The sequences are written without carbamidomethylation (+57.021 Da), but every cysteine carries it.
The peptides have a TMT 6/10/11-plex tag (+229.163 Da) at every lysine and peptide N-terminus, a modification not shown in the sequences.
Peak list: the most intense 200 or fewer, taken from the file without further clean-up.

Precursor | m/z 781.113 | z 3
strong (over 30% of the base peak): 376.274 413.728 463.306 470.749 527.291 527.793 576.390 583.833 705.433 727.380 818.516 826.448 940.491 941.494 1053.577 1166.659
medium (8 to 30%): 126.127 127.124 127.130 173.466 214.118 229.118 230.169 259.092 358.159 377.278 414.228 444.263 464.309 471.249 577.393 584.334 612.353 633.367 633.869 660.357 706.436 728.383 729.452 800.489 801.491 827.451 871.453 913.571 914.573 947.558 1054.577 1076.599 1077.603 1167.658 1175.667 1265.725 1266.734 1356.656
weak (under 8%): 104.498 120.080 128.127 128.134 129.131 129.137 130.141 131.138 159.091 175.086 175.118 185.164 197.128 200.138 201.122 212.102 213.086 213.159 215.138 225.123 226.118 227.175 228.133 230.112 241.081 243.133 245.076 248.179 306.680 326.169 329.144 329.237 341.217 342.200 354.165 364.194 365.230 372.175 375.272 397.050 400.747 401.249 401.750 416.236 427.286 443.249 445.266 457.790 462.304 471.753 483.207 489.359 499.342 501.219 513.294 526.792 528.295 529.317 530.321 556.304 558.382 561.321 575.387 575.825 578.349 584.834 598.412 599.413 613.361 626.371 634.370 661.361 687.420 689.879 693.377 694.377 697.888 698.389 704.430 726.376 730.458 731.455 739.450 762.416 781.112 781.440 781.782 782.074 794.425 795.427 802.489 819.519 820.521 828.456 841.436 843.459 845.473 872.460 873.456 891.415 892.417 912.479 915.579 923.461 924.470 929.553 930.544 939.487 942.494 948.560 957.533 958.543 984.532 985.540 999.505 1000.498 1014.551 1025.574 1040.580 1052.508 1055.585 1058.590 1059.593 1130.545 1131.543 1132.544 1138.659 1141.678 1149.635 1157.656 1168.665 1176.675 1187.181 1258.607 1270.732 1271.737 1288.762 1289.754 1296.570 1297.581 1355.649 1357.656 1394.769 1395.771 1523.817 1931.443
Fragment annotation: y1+ 376.274; y2+ 463.306; y3+ 576.390; y4+ 705.433; y5+ 818.516; y6+ 947.558; y7+ 1076.599; y8+ 1175.667; y9+ 1288.762; b1+ 329.237; b2+ 444.263; b4+ 612.353; b5+ 727.380; b6+ 826.448; b7+ 940.491; b8+ 1053.577; b9+ 1166.659; b10+ 1265.725; b11+ 1394.769; b12+ 1523.817; y3-H2O+ 558.382; y4-H2O+ 687.420; y6-H2O+ 929.553; y7-H2O+ 1058.590; y8-H2O+ 1157.656; y9-H2O+ 1270.732; y9-NH3+ 1271.737; b7-NH3+ 923.461; b9-NH3+ 1149.635; a8+ 1025.574; a9+ 1138.659; parent+++ 781.112; LV-CO internal 185.164; NL-CO internal 200.138; LS internal 201.122; DP internal 213.086; LV internal 213.159; VN internal 214.118; EL-CO internal 215.138; EL-H2O internal 225.123; LL internal 227.175; NL internal 228.133; VE internal 229.118; EE-H2O internal 241.081; EL internal 243.133; EE internal 259.092; DVN internal 329.144; NLL internal 341.217; LVE internal 342.200; EEL-H2O internal 354.165; VEE internal 358.159; EEL internal 372.175; LELS internal 443.249; EELE internal 501.219; tag ion 230.169; tag reporter 126.127; tag reporter 127.124; tag reporter 127.130; tag reporter 128.127; tag reporter 128.134; tag reporter 129.131; tag reporter 129.137; tag reporter 130.141; tag reporter 131.138; y1+ 13C 377.278; b2+ 13C 445.266; y2+ 13C 464.309; y3+ 13C 577.393; b4+ 13C 613.361; y4+ 13C 706.436; b5+ 13C 728.383; parent+++ 13C 781.440; y5+ 13C 819.519; y5+ 13C2 820.521; b6+ 13C 827.451; b6+ 13C2 828.456; b7-NH3+ 13C 924.470; b7+ 13C 941.494; b7+ 13C2 942.494; y6+ 13C 948.560; b8+ 13C 1054.577; b8+ 13C2 1055.585; y7-H2O+ 13C 1059.593; y7+ 13C 1077.603; b9+ 13C 1167.658; b9+ 13C2 1168.665; y8+ 13C 1176.675; b10+ 13C 1266.734; y9+ 13C 1289.754; b11+ 13C 1395.771
Match: VDPADVNLLVEELELSK (99%)
Formula: C99[13C]8H179N21[15N]2O34
Theoretical neutral mass: 2340.3194 Da
Share of listed intensity explained: 64%
Cleavages seen: 15 of 16
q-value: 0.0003
Protein: Nascent polypeptide-associated complex subunit alpha-like UBA domain-containing protein (CTHT_0058830, G0SCY6)
Species: Chaetomium thermophilum
Measured neutral mass: 2340.317 Da

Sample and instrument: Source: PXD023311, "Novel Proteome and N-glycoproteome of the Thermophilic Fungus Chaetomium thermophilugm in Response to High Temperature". The origin of the sample is Thermochaetoides thermophila. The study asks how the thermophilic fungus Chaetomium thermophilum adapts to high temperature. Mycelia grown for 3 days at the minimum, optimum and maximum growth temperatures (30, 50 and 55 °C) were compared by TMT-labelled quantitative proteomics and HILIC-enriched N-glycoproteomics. The sample: strain: CGMCC 3.17990; material: mycelium; medium: CCM medium; time: 3 days growth; temperature: 30, 50 and 55 °C mixed in one TMT set; fraction: 11. Digested with trypsin. Instrument: Q Exactive Plus, HCD.